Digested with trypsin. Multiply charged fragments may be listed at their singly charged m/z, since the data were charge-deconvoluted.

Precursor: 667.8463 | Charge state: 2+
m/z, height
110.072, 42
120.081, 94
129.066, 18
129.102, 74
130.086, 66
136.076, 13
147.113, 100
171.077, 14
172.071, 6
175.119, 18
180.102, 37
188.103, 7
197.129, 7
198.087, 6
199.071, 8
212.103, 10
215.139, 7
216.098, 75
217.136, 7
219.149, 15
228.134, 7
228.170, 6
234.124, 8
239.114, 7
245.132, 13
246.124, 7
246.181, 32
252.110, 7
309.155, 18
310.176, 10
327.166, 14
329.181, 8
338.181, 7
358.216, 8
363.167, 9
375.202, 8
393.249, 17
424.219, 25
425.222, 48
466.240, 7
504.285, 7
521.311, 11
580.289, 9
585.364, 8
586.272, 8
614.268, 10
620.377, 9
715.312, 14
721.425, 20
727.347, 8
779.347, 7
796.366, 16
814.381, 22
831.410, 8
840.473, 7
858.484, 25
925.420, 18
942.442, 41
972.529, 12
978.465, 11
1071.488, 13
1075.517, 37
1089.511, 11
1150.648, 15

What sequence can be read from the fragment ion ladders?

Taking the precursor at m/z 667.8463 with its charge of 2+, we get a neutral mass of 1333.678 Da.

Here is the y series, read from the C-terminus and starting from water plus a proton (19.018):
y1 147.113: +128.095 = K
y2 246.181: +99.068 = V
y3 393.249: +147.068 = F
y4 521.311: +128.062 = Q
y5 620.377: +99.066 = V
y6 721.425: +101.048 = T
y7 858.484: +137.059 = H
y8 972.529: +114.045 = N
Subtract the last y ion from the whole peptide (MH+): 362.16 = a stretch that the mass alone does not identify

b series, reading in from the N-terminus, initial value a proton (1.007):
b2 216.098: +215.091 = perhaps N + T, or Q + S (order unknown)
b3 363.167: +147.069 = F
b5 614.268: +251.101 = perhaps H + N (order unknown)
b6 715.312: +101.044 = T
b7 814.381: +99.069 = V
b8 942.442: +128.061 = Q
b9 1089.511: +147.069 = F
Remaining mass between the last b ion and MH+ - H2O: 227.16 = perhaps K + V (order unknown)

So far the sequence reads <215.091>FNHTVQFVK, with masses in place of the unread parts.

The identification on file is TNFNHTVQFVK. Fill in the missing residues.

- TN: calculated 215.091, observed 215.091
The whole peptide comes to 1333.678 Da, against 1333.678 measured.

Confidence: secure, 99%
Interpreted peaks: imm(H) 110.072, imm(F) 120.081, y1-H2O 129.102, y1-NH3 130.086, y1 147.113, a2 188.103, b2-H2O 198.087, b2-NH3 199.071, b2 216.098, internal-VQ 228.134, y2-H2O 228.170, internal-HT 239.114, y2 246.181, internal-NH 252.110, internal-TVQ 329.181, internal-HTV 338.181, b3 363.167, internal-VQF 375.202, y3 393.249, internal-HTVQ 466.240, y4-NH3 504.285, y4 521.311, a5 586.272, b5 614.268, y5 620.377, b6 715.312, y6 721.425, b7 814.381, y7-H2O 840.473, y7 858.484, b8-NH3 925.420, b8 942.442, y8 972.529, b9 1089.511